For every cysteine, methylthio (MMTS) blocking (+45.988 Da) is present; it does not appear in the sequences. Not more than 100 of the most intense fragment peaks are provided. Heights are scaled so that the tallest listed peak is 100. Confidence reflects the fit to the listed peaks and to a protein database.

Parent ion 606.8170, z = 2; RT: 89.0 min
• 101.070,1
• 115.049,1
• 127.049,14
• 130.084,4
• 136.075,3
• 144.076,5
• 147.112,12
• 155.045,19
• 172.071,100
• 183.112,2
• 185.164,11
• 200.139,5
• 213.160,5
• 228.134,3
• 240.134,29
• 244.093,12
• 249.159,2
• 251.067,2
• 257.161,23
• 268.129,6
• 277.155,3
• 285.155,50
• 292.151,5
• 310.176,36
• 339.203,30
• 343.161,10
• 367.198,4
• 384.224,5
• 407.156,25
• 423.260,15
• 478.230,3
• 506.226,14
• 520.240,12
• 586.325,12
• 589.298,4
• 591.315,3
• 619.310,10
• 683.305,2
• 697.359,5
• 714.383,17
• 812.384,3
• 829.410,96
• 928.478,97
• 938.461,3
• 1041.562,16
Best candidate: GNIVDQYIYK
How sure: very high
Modified residues: none | Elemental formula: C56H85N13O17 | Monoisotopic mass: 1211.6186 Da | Precursor error: +0.7 ppm | Intensity explained: 85% | Backbone bonds with an ion: 8 of 9 | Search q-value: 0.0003 | Precursor neutral mass: 1211.619 Da
Ions assigned: y1 +K at 147.11, y2 +Y at 310.18, y3 +I at 423.26, y4 +Y at 586.33, y5 +Q at 714.38, y6 +D at 829.41, y7 +V at 928.48, y8 +I at 1041.56, b2 +GN at 172.07, b3 +I at 285.16, b4 +V at 384.22, y1-NH3 at 130.08, y5-NH3 at 697.36, y6-NH3 at 812.38, b2-NH3 at 155.05, b3-NH3 at 268.13, b4-NH3 at 367.20, a2 at 144.08, a3 at 257.16, int(IV-CO) at 185.16, int(NI-CO) at 200.14, int(IV) at 213.16, int(NI) at 228.13, int(DQ) at 244.09, int(YI-CO) at 249.16, int(YI) at 277.16, int(VDQ) at 343.16, int(DQY) at 407.16, int(VDQY) at 506.23, int(DQYI) at 520.24, imm Q at 101.07, imm Y at 136.08

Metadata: The sample originates from Heligmosomoides polygyrus bakeri. Digested with trypsin. Instrument for these spectra: LTQ Orbitrap Elite.